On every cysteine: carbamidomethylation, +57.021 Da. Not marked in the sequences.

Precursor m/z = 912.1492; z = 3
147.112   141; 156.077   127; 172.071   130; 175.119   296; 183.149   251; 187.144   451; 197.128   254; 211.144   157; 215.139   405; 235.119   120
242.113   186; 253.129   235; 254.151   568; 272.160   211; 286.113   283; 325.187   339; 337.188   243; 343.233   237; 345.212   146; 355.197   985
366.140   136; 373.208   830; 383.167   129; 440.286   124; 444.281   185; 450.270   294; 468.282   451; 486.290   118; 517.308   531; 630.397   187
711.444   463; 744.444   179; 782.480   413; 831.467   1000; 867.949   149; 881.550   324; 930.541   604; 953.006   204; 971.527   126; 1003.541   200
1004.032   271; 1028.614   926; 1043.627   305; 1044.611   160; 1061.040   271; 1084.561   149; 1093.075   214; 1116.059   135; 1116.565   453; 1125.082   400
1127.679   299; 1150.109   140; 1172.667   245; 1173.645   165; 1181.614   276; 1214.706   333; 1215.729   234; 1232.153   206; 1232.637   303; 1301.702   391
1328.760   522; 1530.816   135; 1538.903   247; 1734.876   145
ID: GTITIQDTGIGM[+15.9949]TKEELVSNLGTIAR, probability 0.99
Modified residues: oxidation on M12 | Monoisotopic mass: 2733.4219 Da | Backbone bonds with an ion: 16 of 25
Ion assignments: 175.12 (y1), 517.31 (y5), 630.40 (y6), 744.44 (y7), 831.47 (y8), 930.54 (y9), 1043.63 (y10), 1172.67 (y11), 1301.70 (y12), 1734.88 (y16), 867.95 (y16 2+), 953.01 (y18 2+), 1003.54 (y19 2+), 1061.04 (y20 2+), 1125.08 (y21 2+), 1181.61 (y22 2+), 1232.15 (y23 2+), 272.16 (b3), 373.21 (b4), 486.29 (b5), 971.53 (y19-CH4SO 2+), 1093.08 (y21-CH4SO 2+), 1116.06 (y21-H2O 2+), 1116.57 (y21-NH3 2+), 254.15 (b3-H2O), 355.20 (b4-H2O), 468.28 (b5-H2O), 345.21 (a4), 187.14 (internal TI-CO), 197.13 (internal TI-H2O), 215.14 (internal TI)

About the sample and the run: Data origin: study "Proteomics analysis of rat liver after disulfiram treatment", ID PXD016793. Organism of origin: Rattus norvegicus. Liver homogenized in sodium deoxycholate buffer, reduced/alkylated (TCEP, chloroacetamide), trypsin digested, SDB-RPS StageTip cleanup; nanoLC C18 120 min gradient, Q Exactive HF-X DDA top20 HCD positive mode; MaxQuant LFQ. Experimental condition: strain: Sprague-Dawley; material: liver; treatment: disulfiram; dose: 100 mg/kg body weight; medium: standard diet; time: 12 weeks. Proteins were digested with trypsin. The method of fragmentation was HCD.